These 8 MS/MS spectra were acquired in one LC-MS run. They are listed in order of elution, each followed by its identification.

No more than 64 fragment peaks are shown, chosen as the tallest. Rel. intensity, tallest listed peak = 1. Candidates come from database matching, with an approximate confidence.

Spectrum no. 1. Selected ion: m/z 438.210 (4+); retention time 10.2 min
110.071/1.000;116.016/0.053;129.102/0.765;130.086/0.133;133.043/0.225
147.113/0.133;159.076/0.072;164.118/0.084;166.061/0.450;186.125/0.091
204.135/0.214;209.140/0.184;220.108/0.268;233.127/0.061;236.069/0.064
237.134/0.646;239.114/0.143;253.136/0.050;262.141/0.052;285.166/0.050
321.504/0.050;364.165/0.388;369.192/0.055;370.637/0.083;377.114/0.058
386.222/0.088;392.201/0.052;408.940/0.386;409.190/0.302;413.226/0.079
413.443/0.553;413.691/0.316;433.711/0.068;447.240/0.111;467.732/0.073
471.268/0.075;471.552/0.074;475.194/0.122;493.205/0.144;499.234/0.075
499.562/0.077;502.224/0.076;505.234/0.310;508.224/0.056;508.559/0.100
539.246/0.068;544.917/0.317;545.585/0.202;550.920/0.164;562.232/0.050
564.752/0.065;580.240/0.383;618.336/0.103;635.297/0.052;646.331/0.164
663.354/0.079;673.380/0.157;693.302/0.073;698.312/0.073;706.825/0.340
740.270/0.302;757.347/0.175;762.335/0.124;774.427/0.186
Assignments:
- H immonium, 110.071
- y(1)-H2O, 129.102
- b(2), 237.134
- y(14)^4, 413.443
- y(3), 364.165
- y(5), 580.240
- y(12)^2, 706.825
- y(14)^4 iso1, 413.691
- y(13)^3, 505.234
- y(6), 740.270
- C(cam) immonium, 133.043
- y(2), 204.135
- a(2), 209.140
- y(13)^2, 757.347
- y(14)^3, 550.920
- y(4), 493.205
- internal-HT, 239.114
- y(1)-NH3, 130.086
- y(1), 147.113
- y(4)-H2O, 475.194
- y(2)-H2O, 186.125
- y(6)^2, 370.637
- y(12)^3, 471.552
- y(12)-NH3^2, 698.312
- internal-TG, 159.076
- precursor-H2O^4, 433.711
- internal-C[Carbamidomethyl]SE, 377.114
- internal-GAR, 285.166
- y(5)-H2O, 562.232
First choice: VHTGARPYKC[Carbamidomethyl]SEC[Carbamidomethyl]GK
Confidence in the match: near certain
Modifications: carbamidomethylation on C10 and carbamidomethylation on C13; Intensity explained: 63%

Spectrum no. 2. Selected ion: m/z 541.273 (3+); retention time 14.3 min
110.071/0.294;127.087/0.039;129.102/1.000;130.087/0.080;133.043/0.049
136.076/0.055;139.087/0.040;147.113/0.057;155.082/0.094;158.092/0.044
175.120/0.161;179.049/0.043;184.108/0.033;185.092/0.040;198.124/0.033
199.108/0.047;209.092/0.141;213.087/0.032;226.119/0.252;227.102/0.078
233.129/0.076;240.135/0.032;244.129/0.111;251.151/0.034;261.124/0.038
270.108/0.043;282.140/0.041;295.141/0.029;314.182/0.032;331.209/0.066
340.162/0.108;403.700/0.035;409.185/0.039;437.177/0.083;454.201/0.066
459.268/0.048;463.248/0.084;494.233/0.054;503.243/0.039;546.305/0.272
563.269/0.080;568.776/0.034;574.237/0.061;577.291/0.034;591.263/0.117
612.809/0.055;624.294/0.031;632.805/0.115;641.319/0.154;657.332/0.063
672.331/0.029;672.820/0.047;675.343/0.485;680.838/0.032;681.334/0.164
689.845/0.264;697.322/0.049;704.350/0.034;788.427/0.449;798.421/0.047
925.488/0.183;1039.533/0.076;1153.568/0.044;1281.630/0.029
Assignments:
- y(6), 675.343
- y(7), 788.427
- H immonium, 110.071
- y(5), 546.305
- y(13)^2, 689.845
- b(2)-H2O, 226.119
- y(8), 925.488
- y(13)-NH3^2, 681.334
- y(1), 175.120
- y(12)^2, 641.319
- internal-PGANNH, 591.263
- y(12)-NH3^2, 632.805
- b(2), 244.129
- b(7)-H2O^2, 340.162
- internal-PG, 155.082
- y(8)^2, 463.248
- b(2)-NH3, 227.102
- y(9), 1039.533
- y(3), 331.209
- internal-PGANN, 454.201
- y(6)-H2O, 657.332
- y(11)^2, 612.809
- internal-NHLE, 494.233
- b(7), 697.322
- y(4), 459.268
- y(10), 1153.568
- y(1)-NH3, 158.092
- internal-DPG, 270.108
- internal-DP-CO, 185.092
- internal-PG-CO, 127.087
- b(8)-NH3^2, 409.185
- y(10)^2, 577.291
- internal-HL, 251.151
- y(10)-NH3^2, 568.776
- y(3)-NH3, 314.182
- y(13)-H2O^2, 680.838
- internal-DP, 213.087
- y(12), 1281.630
First choice: KDPGANNHLESQGVR
Confidence in the match: near certain
Modifications: none; Intensity explained: 66%

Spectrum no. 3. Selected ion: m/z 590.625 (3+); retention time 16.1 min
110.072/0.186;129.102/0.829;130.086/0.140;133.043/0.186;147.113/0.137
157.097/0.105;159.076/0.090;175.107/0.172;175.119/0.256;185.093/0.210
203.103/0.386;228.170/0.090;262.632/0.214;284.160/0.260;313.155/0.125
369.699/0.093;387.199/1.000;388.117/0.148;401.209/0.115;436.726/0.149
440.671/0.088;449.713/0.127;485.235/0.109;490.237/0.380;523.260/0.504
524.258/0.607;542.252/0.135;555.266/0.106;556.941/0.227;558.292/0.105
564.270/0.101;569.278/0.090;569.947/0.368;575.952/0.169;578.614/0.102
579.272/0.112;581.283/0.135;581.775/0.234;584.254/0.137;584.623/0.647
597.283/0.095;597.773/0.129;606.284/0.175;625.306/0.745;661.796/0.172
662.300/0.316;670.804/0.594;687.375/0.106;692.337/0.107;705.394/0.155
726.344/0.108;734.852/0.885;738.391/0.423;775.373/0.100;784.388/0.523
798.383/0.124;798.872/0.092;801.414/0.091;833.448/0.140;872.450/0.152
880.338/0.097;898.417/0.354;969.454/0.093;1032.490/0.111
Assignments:
- y(3), 387.199
- y(12)^2, 734.852
- y(5), 625.306
- precursor-H2O^3, 584.623
- y(4), 524.258
- y(11)^2, 670.804
- y(13)^2, 784.388
- y(13)^3, 523.260
- y(6), 738.391
- b(2), 203.103
- y(12)^3, 490.237
- y(7), 898.417
- y(11)-NH3^2, 662.300
- b(3)-H2O, 284.160
- y(1), 175.119
- y(14)^3, 556.941
- y(4)^2, 262.632
- b(2)-H2O, 185.093
- H immonium, 110.072
- C(cam) immonium, 133.043
- y(10)^2, 606.284
- a(2), 175.107
- y(11)-H2O^2, 661.796
- b(8), 872.450
- b(8)^2, 436.726
- y(9)^2, 542.252
- y(10)-NH3^2, 597.773
- y(7)^2, 449.713
- y(5)^2, 313.155
- b(14)^2, 798.383
- b(7)^2, 401.209
- b(9), 1032.490
- y(8)^2, 485.235
- y(12)-NH3^2, 726.344
- b(12)^2, 692.337
- b(6), 687.375
- y(13)-H2O^2, 775.373
- y(10)-H2O^2, 597.283
- y(8), 969.454
- y(6)^2, 369.699
- b(7), 801.414
- internal-VK, 228.170
First choice: TTVKEQNAC[Carbamidomethyl]LTHPDR
Confidence in the match: near certain
Modifications: carbamidomethylation on C9; Intensity explained: 76%

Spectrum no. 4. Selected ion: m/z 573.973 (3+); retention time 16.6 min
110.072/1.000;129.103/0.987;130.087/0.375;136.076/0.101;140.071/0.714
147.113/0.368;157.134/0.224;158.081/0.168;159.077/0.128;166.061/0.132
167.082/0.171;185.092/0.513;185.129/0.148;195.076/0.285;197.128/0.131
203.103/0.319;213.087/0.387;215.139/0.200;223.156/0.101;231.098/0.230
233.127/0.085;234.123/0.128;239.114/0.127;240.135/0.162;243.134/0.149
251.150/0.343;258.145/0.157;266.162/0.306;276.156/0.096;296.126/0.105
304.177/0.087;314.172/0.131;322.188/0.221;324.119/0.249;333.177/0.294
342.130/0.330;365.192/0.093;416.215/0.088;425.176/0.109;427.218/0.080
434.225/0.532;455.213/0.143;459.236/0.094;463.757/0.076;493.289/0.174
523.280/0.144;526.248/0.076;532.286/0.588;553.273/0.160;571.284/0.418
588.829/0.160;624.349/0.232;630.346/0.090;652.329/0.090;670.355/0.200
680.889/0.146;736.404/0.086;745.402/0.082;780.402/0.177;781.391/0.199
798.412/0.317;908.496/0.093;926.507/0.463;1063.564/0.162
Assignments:
- H immonium, 110.072
- y(1)-H2O, 129.103
- y(9)^2, 532.286
- y(4), 434.225
- y(8), 926.507
- y(5), 571.284
- b(2)-H2O, 213.087
- y(1)-NH3, 130.087
- y(1), 147.113
- internal-LH, 251.150
- b(3)-H2O, 342.130
- a(2), 203.103
- y(7), 798.412
- internal-HK, 266.162
- y(3), 333.177
- y(11)^2, 624.349
- b(2), 231.098
- internal-LA-CO, 157.134
- internal-ALH, 322.188
- y(6), 670.355
- internal-EL-CO, 215.139
- y(7)-NH3, 781.391
- y(7)-H2O, 780.402
- internal-HKQV, 493.289
- y(9), 1063.564
- y(10)^2, 588.829
- y(5)-H2O, 553.273
- y(2)-H2O, 258.145
- internal-EL, 243.134
- internal-LA, 185.129
- y(12)^2, 680.889
- y(9)-H2O^2, 523.280
- b(4)-H2O, 455.213
- internal-ELA, 314.172
- internal-TG, 159.077
- internal-HT, 239.114
- internal-HTGE, 425.176
- internal-LH-CO, 223.156
- y(2), 276.156
- internal-QVH, 365.192
- y(8)-H2O, 908.496
- y(4)-H2O, 416.215
- y(13)-H2O^2, 736.404
- y(8)^2, 463.757
- b(5)-H2O, 526.248
First choice: ETELALHKQVHTGEK
Confidence in the match: near certain
Modifications: none; Intensity explained: 77%

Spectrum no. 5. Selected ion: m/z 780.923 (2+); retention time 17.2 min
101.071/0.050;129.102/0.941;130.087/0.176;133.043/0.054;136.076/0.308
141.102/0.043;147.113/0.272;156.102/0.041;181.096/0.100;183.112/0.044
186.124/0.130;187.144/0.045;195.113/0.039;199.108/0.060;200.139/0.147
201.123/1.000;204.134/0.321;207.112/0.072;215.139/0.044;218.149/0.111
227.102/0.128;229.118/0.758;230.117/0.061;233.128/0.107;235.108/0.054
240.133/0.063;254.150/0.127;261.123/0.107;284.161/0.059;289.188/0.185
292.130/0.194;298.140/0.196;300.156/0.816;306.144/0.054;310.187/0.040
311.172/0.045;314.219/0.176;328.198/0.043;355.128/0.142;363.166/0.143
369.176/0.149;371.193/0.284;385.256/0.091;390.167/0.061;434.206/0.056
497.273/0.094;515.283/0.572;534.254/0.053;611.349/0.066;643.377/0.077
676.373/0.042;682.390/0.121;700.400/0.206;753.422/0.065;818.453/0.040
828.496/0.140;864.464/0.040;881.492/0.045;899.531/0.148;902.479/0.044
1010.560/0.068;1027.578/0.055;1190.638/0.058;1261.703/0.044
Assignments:
- a(2), 201.123
- y(1)-H2O, 129.102
- b(3), 300.156
- b(2), 229.118
- y(5), 515.283
- Y immonium, 136.076
- b(4), 371.193
- y(1), 147.113
- y(7), 700.400
- internal-PEA, 298.140
- internal-YQ, 292.130
- y(3), 289.188
- internal-KGK, 314.219
- y(1)-NH3, 130.087
- internal-PEAA, 369.176
- y(9), 899.531
- y(2)-H2O, 200.139
- internal-AYQ, 363.166
- y(8), 828.496
- internal-KG, 186.124
- internal-PE, 227.102
- y(7)-H2O, 682.390
- y(2), 218.149
- y(5)-H2O, 497.273
- internal-AKGK, 385.256
- y(6), 643.377
- internal-AY-CO, 207.112
- y(10)-NH3, 1010.560
- internal-PE-CO, 199.108
- y(11), 1190.638
- internal-AAYQ, 434.206
- y(10), 1027.578
- internal-AY, 235.108
- internal-AAY, 306.144
- b(5), 534.254
- Q immonium, 101.071
- y(12), 1261.703
- internal-QAK, 328.198
First choice: DIAAYQAKGKPEAAK
Confidence in the match: near certain
Modifications: none; Intensity explained: 81%

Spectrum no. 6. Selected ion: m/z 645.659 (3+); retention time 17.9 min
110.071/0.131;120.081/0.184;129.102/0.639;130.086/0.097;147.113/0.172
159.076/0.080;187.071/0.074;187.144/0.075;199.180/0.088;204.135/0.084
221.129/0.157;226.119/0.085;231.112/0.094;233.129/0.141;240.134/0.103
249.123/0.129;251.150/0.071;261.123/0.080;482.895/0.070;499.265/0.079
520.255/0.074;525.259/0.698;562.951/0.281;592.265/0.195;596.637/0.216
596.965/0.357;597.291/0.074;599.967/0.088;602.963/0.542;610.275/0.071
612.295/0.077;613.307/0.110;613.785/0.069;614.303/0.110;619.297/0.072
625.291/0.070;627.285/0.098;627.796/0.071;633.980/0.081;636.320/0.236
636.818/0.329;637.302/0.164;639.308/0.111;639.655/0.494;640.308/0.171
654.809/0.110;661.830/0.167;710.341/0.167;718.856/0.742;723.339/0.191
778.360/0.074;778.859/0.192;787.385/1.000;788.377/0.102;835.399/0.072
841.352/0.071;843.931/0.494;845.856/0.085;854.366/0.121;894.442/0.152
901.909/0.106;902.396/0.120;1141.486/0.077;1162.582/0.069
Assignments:
- y(12)^2, 787.385
- y(11)^2, 718.856
- y(12)^3, 525.259
- y(1)-H2O, 129.102
- precursor-H2O^3, 639.655
- y(13)^2, 843.931
- y(13)^3, 562.951
- y(14)^3, 596.637
- y(12)-NH3^2, 778.859
- F immonium, 120.081
- y(1), 147.113
- y(10)^2, 661.830
- y(11)-NH3^2, 710.341
- a(2), 221.129
- y(14)^2, 894.442
- internal-PY-CO, 233.129
- H immonium, 110.071
- b(2), 249.123
- b(5), 613.307
- y(1)-NH3, 130.086
- b(2)-H2O, 231.112
- internal-PY, 261.123
- b(4), 499.265
- y(13)-NH3^2, 835.399
- internal-IH, 251.150
- b(10)-NH3^2, 613.785
First choice: FTIHNYSHSRERPYK
Confidence in the match: very likely
Modifications: none; Intensity explained: 59%

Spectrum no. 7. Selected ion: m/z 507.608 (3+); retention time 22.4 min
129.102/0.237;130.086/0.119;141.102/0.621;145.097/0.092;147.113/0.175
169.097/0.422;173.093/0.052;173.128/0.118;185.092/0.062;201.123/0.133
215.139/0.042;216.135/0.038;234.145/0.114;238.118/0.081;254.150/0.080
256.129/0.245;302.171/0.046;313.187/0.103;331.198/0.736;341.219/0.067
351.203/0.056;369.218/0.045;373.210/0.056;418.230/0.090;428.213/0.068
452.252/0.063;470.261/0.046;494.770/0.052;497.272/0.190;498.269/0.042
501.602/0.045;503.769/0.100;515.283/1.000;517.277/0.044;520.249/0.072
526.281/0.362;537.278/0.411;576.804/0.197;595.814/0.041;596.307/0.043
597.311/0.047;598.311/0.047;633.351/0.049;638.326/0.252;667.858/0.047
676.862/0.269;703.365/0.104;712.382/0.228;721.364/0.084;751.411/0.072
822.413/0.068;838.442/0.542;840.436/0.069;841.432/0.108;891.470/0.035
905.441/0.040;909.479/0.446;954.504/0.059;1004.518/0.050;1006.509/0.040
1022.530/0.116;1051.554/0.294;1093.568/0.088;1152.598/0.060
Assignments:
- y(5), 515.283
- y(3), 331.198
- a(2), 141.102
- b(2), 169.097
- internal-PPRAD, 537.278
- y(10)^2, 526.281
- y(10), 1051.554
- y(13)^2, 676.862
- b(3), 256.129
- y(1)-H2O, 129.102
- y(14)^2, 712.382
- y(11)^2, 576.804
- y(5)-H2O, 497.272
- y(1), 147.113
- internal-SL, 201.123
- y(1)-NH3, 130.086
- internal-SL-CO, 173.128
- y(2), 234.145
- y(3)-H2O, 313.187
- b(10)^2, 503.769
- y(4), 418.230
- b(3)-H2O, 238.118
- b(5)-H2O, 452.252
- internal-PS, 185.092
- y(11), 1152.598
- y(9), 954.504
- internal-ASLT, 373.210
- b(4)-H2O, 351.203
- y(12)^2, 633.351
- y(13)-H2O^2, 667.858
- b(5), 470.261
- internal-SLT, 302.171
- precursor-H2O^3, 501.602
- y(10)-H2O^2, 517.277
- internal-LT, 215.139
- b(12)^2, 595.814
- y(2)-H2O, 216.135
First choice: PASLTPPRADPSPSK
Confidence in the match: near certain
Modifications: none; Intensity explained: 71%

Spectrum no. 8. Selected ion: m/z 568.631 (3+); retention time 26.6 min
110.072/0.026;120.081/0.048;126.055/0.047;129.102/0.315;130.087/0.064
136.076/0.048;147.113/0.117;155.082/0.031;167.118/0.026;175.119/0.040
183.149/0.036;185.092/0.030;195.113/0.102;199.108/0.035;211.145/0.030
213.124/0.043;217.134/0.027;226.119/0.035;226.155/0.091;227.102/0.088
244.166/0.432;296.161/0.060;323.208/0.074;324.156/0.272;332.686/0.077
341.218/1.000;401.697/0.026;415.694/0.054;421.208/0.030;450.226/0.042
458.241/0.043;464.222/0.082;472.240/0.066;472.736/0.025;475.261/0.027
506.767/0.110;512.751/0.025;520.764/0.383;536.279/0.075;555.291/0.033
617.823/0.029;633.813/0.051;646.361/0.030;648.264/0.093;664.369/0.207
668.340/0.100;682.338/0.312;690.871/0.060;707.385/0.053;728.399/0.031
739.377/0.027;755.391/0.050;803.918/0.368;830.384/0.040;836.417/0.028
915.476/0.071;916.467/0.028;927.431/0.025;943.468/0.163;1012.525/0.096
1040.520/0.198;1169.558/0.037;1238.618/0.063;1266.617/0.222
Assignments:
- y(3), 341.218
- y(2), 244.166
- b(9)^2, 520.764
- y(14)^2, 803.918
- y(1)-H2O, 129.102
- b(12)^2, 682.338
- b(3), 324.156
- y(6), 664.369
- b(9), 1040.520
- y(1), 147.113
- b(2), 195.113
- a(9), 1012.525
- y(2)-H2O, 226.155
- internal-PE, 227.102
- b(8)^2, 464.222
- y(6)^2, 332.686
- y(14)^3, 536.279
- y(3)-H2O, 323.208
- y(1)-NH3, 130.087
- a(3), 296.161
- y(12)^2, 690.871
- y(13)^2, 755.391
- internal-LP-CO, 183.149
- internal-PE-CO, 199.108
- internal-PPEP, 421.208
- y(6)-H2O, 646.361
- internal-LP, 211.145
- a(2), 167.118
- b(8), 927.431
First choice: PPETRVSC[Carbamidomethyl]LPPEPPK
Confidence in the match: near certain
Modifications: carbamidomethylation on C8; Intensity explained: 72%

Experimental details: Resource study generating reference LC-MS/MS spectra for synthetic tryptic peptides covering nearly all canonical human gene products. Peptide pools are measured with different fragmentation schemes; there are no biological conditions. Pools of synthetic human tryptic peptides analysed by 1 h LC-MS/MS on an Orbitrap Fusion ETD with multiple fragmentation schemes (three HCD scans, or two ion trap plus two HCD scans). Experimental condition: run type: standard. The data were collected using HCD fragmentation. Material: synthetic peptides.